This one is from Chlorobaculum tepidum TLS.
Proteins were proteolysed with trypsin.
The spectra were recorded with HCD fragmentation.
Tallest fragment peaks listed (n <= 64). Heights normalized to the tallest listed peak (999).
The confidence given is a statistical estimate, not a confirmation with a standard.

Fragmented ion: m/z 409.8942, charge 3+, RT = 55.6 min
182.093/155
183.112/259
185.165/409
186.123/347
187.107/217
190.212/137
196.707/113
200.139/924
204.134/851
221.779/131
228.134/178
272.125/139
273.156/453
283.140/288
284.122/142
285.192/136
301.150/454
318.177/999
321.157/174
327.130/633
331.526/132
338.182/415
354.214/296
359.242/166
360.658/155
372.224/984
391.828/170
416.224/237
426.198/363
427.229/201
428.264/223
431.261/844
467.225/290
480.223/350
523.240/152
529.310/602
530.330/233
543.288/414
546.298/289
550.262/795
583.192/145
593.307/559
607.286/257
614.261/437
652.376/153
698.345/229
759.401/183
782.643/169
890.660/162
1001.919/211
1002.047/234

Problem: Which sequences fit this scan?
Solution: SGKVPGGDVINGK [0.99]

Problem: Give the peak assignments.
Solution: {"y2": 204.134, "y3": 318.177, "y4": 431.261, "y5": 530.330, "y8": 759.401, "b3": 273.156, "b4": 372.224, "b8": 698.345, "y2-H2O": 186.123, "y2-NH3": 187.107, "y3-NH3": 301.150, "b4-H2O": 354.214, "internal GDV": 272.125, "internal GKV": 285.192, "internal PGGD": 327.130, "internal PGGDV": 426.198}

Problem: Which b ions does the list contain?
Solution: b3, b4 and b8.